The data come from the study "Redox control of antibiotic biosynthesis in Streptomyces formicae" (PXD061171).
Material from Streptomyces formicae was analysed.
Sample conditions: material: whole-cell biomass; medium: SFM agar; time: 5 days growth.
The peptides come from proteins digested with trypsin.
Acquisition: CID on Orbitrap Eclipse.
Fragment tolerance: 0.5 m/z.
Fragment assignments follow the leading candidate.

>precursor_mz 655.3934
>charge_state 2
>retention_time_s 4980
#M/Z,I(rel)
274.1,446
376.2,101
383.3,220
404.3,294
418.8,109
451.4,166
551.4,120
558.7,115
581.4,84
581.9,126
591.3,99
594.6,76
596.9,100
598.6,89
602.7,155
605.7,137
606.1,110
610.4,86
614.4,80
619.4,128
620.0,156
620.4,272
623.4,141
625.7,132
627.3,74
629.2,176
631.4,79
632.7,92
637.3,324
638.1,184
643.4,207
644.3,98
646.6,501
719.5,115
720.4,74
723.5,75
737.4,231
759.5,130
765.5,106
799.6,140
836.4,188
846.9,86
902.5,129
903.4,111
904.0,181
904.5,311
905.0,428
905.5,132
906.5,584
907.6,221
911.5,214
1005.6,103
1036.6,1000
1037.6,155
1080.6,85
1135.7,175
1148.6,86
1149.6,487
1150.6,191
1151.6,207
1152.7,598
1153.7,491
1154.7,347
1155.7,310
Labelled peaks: 274.1 -> y2 +VR; 759.5 -> y7; 906.5 -> y8 +F; 404.3 -> b1 +[TMTpro]-V; 551.4 -> b2 +F; 737.4 -> b4 +SV; 836.4 -> b5 +V; 1036.6 -> b7 +AE; 1135.7 -> b8 +V; 620.4 -> b3-H2O; 719.5 -> b4-H2O; 376.2 -> a1; 610.4 -> a3; 646.6 -> parent-H2O 2+; 1037.6 -> b7 13C
Possible peptides:
#1 [TMTpro]-VFSVVAEVR	99%
Mods: a TMTpro tag on the N-terminus | Elemental formula: C54[13C]7H101N13[15N]2O16 | Intensity explained: 34% | Backbone bonds with an ion: 6 of 8 | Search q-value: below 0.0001 | Protein's organism: Streptomyces formicae